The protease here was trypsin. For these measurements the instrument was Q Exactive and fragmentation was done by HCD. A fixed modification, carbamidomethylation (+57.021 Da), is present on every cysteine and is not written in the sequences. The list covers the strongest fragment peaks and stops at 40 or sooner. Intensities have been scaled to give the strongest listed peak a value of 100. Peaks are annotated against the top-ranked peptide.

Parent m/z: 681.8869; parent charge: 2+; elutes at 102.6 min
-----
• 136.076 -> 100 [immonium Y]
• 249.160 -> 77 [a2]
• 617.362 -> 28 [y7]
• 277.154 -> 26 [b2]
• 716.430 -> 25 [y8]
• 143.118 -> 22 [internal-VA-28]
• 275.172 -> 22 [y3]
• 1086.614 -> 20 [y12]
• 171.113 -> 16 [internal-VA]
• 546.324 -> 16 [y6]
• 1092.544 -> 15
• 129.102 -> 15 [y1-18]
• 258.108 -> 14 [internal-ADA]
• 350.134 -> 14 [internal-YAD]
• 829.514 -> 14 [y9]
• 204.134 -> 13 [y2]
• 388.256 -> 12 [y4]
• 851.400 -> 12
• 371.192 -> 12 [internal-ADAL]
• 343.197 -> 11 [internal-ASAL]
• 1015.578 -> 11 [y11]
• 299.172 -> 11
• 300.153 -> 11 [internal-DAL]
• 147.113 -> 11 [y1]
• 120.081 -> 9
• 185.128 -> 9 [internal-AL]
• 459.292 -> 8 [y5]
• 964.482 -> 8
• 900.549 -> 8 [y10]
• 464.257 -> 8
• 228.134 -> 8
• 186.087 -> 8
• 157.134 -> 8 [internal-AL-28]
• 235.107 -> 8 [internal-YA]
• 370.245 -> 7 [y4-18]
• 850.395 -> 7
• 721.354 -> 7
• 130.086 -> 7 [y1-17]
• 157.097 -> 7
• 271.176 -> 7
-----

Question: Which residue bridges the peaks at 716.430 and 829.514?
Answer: With a residue mass of 113.084, leucine or isoleucine (L/I) matches the gap of 113.084.

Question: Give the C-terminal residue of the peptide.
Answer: Lysine (K).

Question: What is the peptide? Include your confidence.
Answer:
1. LYADALVASALAGK	almost certain, 99%

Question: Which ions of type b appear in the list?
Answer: b2.

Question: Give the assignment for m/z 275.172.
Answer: m/z 275.172 = y3; the last 3 residues (AGK), charge 1+.